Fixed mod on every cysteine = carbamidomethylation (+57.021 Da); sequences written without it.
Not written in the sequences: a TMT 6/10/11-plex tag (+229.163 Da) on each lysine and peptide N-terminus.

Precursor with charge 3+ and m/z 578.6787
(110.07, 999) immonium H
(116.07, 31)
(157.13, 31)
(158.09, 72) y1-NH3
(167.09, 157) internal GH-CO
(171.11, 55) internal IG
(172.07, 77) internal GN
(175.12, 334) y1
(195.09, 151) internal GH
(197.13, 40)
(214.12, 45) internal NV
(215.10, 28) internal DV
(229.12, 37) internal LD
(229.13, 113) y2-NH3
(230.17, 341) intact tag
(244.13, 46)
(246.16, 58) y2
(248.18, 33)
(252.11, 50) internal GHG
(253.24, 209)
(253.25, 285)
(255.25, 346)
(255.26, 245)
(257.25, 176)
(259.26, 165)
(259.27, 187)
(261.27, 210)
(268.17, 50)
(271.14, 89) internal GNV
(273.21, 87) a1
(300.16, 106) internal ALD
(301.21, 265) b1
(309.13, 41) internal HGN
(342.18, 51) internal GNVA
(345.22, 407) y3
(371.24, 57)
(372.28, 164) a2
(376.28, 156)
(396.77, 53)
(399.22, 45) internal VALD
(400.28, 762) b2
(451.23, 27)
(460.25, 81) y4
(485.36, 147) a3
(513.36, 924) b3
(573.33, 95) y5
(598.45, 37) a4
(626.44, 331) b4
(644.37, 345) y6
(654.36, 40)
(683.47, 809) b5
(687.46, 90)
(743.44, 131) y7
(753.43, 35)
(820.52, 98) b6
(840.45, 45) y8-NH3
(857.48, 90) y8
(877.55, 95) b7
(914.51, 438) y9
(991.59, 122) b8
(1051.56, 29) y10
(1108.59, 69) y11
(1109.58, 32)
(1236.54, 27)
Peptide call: AVIIGHGNVALDVAR
Chance of being right: 0.99
Formula: C74[13C]4H133N22[15N]O21
Error: -0.5 ppm
Bonds covered: 14 of 14
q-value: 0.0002
Organism: Mytilus galloprovincialis
Residues whose order the peaks leave open: none

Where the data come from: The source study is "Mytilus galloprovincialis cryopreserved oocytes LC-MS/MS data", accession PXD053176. Sample organism: Mytilus galloprovincialis. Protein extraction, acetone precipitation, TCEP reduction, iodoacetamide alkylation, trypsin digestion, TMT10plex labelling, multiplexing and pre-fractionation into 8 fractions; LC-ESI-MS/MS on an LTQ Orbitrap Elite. Conditions of this sample: material: oocytes; multiplexed conditions: seawater control, DMSO 1.5 M, ethylene glycol 1.5 M, each cryoprotectant with flash freezing or monitored slow freezing; fraction: 6. Digestion: trypsin. Data acquired on LTQ Orbitrap Elite.